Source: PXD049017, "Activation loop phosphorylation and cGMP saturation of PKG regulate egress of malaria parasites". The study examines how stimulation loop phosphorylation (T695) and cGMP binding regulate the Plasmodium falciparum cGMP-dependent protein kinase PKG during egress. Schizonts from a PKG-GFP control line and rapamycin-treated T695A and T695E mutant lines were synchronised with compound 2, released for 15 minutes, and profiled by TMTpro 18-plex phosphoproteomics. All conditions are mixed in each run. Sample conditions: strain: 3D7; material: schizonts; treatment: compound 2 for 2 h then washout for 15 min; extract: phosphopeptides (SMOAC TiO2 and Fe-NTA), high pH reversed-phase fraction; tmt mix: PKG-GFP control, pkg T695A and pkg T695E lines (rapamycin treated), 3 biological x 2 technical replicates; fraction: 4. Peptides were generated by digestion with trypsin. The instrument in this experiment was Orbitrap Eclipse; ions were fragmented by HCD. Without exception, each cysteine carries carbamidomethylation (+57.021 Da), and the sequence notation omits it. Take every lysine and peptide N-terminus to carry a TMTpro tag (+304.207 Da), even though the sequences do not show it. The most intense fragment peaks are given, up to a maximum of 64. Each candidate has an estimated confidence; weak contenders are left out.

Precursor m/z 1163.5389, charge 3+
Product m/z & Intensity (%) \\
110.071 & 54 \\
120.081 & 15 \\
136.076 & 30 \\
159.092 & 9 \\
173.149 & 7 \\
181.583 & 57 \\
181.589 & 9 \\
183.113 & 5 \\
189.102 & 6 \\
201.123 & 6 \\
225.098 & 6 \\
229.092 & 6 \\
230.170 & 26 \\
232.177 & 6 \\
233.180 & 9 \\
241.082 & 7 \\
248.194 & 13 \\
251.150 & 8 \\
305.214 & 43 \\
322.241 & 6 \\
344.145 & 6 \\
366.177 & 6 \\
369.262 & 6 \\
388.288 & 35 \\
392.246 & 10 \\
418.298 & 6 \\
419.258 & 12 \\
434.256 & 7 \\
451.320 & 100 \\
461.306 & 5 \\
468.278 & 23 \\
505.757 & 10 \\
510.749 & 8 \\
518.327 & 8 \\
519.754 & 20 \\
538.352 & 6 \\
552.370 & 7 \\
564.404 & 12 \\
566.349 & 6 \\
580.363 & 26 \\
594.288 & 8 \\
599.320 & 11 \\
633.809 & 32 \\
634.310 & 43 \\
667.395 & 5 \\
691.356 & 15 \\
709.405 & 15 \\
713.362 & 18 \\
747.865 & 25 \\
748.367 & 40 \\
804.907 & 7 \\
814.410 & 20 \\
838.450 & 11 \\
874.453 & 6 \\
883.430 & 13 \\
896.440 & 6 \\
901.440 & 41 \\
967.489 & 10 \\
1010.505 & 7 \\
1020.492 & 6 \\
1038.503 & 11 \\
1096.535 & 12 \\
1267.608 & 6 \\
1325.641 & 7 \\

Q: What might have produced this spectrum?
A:
1) YMNTSHLDLDINS[Phospho]FEDIEEEEEK [firm]

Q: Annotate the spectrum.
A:
y1: 451.32
y2: 580.36
y3: 709.41
y4: 838.45
y5: 967.49
y6: 1096.54
b1: 468.28
b2: 599.32
b3: 713.36
b4: 814.41
b5: 901.44
b6: 1038.50
b6^2: 519.75
b8^2: 633.81
b10^2: 747.87
b5-H2O: 883.43
b6-H2O: 1020.49
b6-H2O^2: 510.75
a6: 1010.51
internal SH: 225.10
internal HL: 251.15
internal DLD: 344.15
internal HLD: 366.18
Imm-H: 110.07
Imm-F: 120.08
Imm-Y: 136.08
intact tag: 305.21
b8^2 M+1: 634.31
b10^2 M+1: 748.37

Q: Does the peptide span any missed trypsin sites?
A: No missed sites.

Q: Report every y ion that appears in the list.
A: y1, y2, y3, y4, y5 and y6.

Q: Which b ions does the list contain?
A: b1, b2, b3, b4, b5, b6, b8 and b10.